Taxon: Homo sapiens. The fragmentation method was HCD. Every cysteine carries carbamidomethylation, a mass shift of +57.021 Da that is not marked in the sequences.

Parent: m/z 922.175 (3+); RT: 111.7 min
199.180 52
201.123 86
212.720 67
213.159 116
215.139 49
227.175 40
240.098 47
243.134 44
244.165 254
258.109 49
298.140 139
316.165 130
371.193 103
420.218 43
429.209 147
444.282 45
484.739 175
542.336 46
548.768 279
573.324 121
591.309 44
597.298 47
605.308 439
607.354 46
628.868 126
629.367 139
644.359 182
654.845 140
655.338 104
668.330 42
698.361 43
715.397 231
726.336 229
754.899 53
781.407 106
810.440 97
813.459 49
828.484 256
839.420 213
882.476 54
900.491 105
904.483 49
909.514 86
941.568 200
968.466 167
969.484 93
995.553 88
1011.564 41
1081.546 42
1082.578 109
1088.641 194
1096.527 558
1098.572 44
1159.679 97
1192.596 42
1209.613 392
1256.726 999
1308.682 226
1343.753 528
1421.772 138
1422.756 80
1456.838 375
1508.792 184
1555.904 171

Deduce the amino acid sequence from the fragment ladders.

The precursor ion (m/z 922.175, charge 3+) has a neutral mass of 2763.503 Da.

y series, reading in from the C-terminus, initial value water plus a proton (19.018):
y2 244.165: +225.147 = maybe K + P; order not shown
y4 444.282: +200.117 = maybe L/I + S, or T + V; order not shown
y5 573.324: +129.042 = E
y6 644.359: +71.035 = A
y7 715.397: +71.038 = A
y8 828.484: +113.087 = L/I
y9 941.568: +113.084 = L/I
y10 1088.641: +147.073 = F
y11 1159.679: +71.038 = A
y12 1256.726: +97.047 = P
y13 1343.753: +87.027 = S
y14 1456.838: +113.085 = L/I
y15 1555.904: +99.066 = V
Last y ion to whole peptide (MH+): 1208.61 = unidentified residues

b ladder as read from the N-terminus, with a proton (1.007) as the base:
b(n) 429.209: +428.202 = unidentified residues
b(n) 597.298: +168.089 = maybe A + P; order not shown
b(n) 726.336: +129.038 = E
b(n) 839.420: +113.084 = L/I
b(n) 968.466: +129.046 = E
b(n) 1096.527: +128.061 = Q
b(n) 1209.613: +113.086 = L/I
b(n) 1308.682: +99.069 = V
b(n) 1421.772: +113.090 = L/I
b(n) 1508.792: +87.020 = S

These steps get as far as (428.202 Da)(168.089 Da)ELEQLVLSPAFLLAAE(200.117 Da)(225.147 Da), leaving the gaps open. Leu and Ile weigh the same, so both are written L.

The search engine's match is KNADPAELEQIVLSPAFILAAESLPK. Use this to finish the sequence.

Gap 428.202 -> KNAD (428.202)
Gap 168.089 -> PA (168.090)
Gap 200.117 -> SL (200.116)
Gap 225.147 -> PK (225.148)
The peptide's calculated mass is 2763.506 Da.

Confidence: very high
Peak annotations: [(1256.726, "y12"), (1096.527, "b10"), (1343.753, "y13"), (605.308, "b11++"), (1209.613, "b11"), (1456.838, "y14"), (548.768, "b10++"), (828.484, "y8"), (244.165, "y2"), (715.397, "y7"), (726.336, "b7"), (1308.682, "b12"), (839.420, "b8"), (941.568, "y9"), (1088.641, "y10"), (1508.792, "b14"), (644.359, "y6"), (484.739, "b9++"), (1555.904, "y15"), (968.466, "b9"), (429.209, "b4"), (654.845, "b12++"), (298.140, "internal PAE"), (629.367, "y12++ M+1"), (1421.772, "b13"), (316.165, "internal PAF"), (628.868, "y12++"), (573.324, "y5"), (213.159, "internal IV"), (371.193, "internal LEQ"), (1159.679, "y11"), (201.123, "internal LS"), (754.899, "b14++"), (199.180, "internal IL-CO"), (215.139, "internal EL-CO"), (258.109, "internal EQ"), (240.098, "internal EQ-H2O"), (597.298, "b6"), (542.336, "internal PAFIL"), (444.282, "y4"), (243.134, "internal EL"), (698.361, "y7-NH3"), (420.218, "b8++"), (668.330, "internal PAELEQ"), (1192.596, "b11-NH3"), (227.175, "internal IL")]